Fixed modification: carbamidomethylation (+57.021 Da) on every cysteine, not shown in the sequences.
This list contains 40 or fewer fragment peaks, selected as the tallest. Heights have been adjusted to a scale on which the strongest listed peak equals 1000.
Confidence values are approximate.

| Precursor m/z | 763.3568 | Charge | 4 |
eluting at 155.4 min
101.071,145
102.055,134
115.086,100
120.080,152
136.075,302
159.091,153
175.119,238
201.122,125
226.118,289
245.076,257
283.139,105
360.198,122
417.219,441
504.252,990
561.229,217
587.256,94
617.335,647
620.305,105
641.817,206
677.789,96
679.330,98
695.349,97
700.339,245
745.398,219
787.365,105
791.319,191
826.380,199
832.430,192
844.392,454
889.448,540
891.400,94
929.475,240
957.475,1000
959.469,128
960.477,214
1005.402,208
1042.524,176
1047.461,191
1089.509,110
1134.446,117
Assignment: SGAHSFISGLPQGYDTEVDEAGSQLSGGQR
Conf.: almost certain, 99%
Mods: none; Elemental formula: C128H196N38O49; Precursor error: -1.1 ppm; Share of listed intensity explained: 82%; Backbone bonds with an ion: 15 of 29; Protein match: Antigen peptide transporter 1 (TAP1, Q03518); Location: 619-648; Taxon: Homo sapiens; Order not shown by the fragments: S1-F6, P11-G13, Y14-E20, G28-Q29
Peak labels: y1 (175.119), y3 (360.198), y4 (417.219), y5 (504.252), y6 (617.335), y7 (745.398), y8 (832.430), y9 (889.448), y10 (960.477), y20++ (1047.461), b6 (587.256), b7 (700.339), b8 (787.365), b9 (844.392), b10 (957.475), b13++ (620.305), b9-H2O (826.380), a10 (929.475), int IS (201.122), int PQ (226.118), int DE (245.076), int PQG (283.139), int PQGYD (561.229), imm(Q) (101.071), imm(E) (102.055), imm(F) (120.080), imm(Y) (136.075)

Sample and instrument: Species sampled: Homo sapiens. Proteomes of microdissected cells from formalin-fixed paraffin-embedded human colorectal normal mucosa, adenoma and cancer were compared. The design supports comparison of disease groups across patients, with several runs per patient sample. Sample details: material: colorectal tissue, microdissected cells (FFPE); clinical group: cancer. Digestion protease: trypsin. Acquired with HCD fragmentation.